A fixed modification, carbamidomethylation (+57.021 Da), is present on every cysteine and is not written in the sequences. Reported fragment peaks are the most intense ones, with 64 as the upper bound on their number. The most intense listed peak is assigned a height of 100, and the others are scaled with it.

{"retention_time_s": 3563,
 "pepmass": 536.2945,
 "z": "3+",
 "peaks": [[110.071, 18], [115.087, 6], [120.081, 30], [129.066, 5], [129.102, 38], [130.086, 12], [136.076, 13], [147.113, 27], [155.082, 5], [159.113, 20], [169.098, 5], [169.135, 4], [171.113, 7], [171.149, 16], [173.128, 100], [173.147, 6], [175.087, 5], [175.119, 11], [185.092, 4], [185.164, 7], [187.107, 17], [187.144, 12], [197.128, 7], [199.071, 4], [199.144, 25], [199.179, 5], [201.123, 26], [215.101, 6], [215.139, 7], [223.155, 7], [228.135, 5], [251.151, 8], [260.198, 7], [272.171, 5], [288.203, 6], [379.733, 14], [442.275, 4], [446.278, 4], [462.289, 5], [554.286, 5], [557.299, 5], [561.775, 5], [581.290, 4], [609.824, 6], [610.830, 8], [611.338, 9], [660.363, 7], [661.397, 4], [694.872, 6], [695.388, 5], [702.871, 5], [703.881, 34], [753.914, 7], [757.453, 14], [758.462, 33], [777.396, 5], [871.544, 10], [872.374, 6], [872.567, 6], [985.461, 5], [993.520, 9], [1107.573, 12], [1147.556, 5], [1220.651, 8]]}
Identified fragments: 147.113 y1, 260.198 y2, 993.520 y8, 1107.573 y9, 554.286 y9++, 1220.651 y10, 610.830 y10++, 660.363 y11++, 703.881 y12++, 201.123 b2, 129.102 y1-H2O, 130.086 y1-NH3, 694.872 y12-H2O++, 173.128 a2, 120.081 imm. F
Putative IDs:
#1 TVSVLNGGFRNW(+15.99)LK 0.55
Neutral mass: 1605.862 Da

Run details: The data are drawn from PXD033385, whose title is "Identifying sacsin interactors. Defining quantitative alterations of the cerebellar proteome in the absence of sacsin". The study covers Homo sapiens and Mus musculus. Conditions of this sample: strain: C57BL/6; material: cerebellum; genotype: wild type; extract: whole tissue lysate (8 M urea); method: Orbitrap Exploris 480. The peptides come from proteins digested with trypsin. Which fragmentation method? HCD.